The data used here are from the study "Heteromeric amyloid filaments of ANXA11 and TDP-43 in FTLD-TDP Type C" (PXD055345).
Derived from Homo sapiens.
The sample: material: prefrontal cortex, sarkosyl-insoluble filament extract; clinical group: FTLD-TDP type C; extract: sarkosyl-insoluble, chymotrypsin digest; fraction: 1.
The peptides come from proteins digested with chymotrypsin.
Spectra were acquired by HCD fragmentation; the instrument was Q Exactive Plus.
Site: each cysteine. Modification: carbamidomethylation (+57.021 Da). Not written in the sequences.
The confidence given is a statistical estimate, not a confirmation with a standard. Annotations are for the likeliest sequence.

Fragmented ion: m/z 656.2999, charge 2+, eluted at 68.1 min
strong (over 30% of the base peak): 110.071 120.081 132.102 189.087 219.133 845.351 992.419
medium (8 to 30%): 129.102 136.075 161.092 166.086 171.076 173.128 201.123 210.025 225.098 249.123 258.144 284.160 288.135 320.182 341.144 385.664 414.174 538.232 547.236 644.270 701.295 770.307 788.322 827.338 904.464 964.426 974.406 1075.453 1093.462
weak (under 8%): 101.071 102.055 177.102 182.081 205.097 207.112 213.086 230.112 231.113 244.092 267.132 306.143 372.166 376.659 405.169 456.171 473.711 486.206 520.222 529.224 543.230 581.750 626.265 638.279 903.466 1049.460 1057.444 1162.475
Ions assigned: y_1 +L = 132.10; y_2 +S = 219.13; y_3 +T = 320.18; b_2 +HS = 225.10; b_3 +F = 372.17; b_5 +GG = 486.21; b_6 +G = 543.23; b_8 +TG = 701.30; b_10 +SG = 845.35; b_11 +F = 992.42; b_12 +T = 1093.46; b_12^2 = 547.24; y_2-H2O = 201.12; b_7-H2O = 626.27; b_9-H2O^2 = 385.66; b_10-H2O = 827.34; b_10-H2O^2 = 414.17; b_11-H2O = 974.41; b_12-H2O = 1075.45; b_12-H2O^2 = 538.23; b_13-H2O^2 = 581.75; a_11 = 964.43; int. TS-CO = 161.09; int. TS-H2O = 171.08; int. FG-CO = 177.10; int. TS = 189.09; int. FG = 205.10; int. FT-H2O = 231.11; int. FT = 249.12; int. GFT-H2O = 288.14; int. GFT = 306.14; Imm-H = 110.07; Imm-F = 120.08
Possible peptides:
1. HSFGGGTGSGFTSL (confidence 0.99)
PTMs: none | Elemental formula: C57H82N16O20 | Monoisotopic mass: 1310.5891 Da | Precursor mass error: -3.0 ppm | Share of listed intensity explained: 69% | Measured neutral mass: 1310.585 Da